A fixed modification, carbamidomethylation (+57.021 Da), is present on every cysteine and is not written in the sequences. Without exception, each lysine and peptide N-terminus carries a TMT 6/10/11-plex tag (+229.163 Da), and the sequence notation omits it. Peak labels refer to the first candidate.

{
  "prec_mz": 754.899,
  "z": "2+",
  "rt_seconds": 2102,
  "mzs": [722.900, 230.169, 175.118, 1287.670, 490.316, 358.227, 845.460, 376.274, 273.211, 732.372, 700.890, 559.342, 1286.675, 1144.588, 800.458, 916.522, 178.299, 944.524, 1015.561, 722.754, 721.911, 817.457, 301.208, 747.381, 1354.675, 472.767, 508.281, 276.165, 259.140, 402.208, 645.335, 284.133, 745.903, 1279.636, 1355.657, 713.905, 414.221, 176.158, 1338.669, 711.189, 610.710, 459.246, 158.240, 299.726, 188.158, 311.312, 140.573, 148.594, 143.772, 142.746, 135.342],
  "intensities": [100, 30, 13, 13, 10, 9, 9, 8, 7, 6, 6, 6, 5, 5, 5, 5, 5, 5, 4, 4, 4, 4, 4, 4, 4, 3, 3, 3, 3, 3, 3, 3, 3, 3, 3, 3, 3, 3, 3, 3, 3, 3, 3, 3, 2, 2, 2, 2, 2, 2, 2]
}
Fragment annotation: 175.118 = y1, 230.169 = cleaved tag, 259.140 = y2-NH3, 273.211 = a1, 276.165 = y2, 301.208 = b1, 358.227 = b2, 645.335 = b5, 722.900 = p-CH4SO++, 732.372 = b6, 745.903 = p-H2O++, 800.458 = y8-CH4SO, 817.457 = a7, 845.460 = b7, 944.524 = b8, 1015.561 = b9, 1144.588 = y12-CH4SO
Best candidate: AGGTESIVAAM(ox)TR (prob. 99%)
Modified residues: oxidation on M11; Molecular formula: C59[13C]4H110N17[15N]O22S; Monoisotopic mass: 1507.7867 Da; Backbone bonds with an ion: 9 of 12; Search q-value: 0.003; Protein's organism: Mus musculus; Observed mass: 1507.783 Da

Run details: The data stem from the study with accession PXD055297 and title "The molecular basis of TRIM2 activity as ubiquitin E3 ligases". The study covers Homo sapiens and Mus musculus. Sample details: method: TMT isobaric labelling, high pH reversed-phase fractionation, nanoLC-MS/MS DDA; fraction: fraction 7. Protease used: trypsin. Peptides were fragmented with HCD.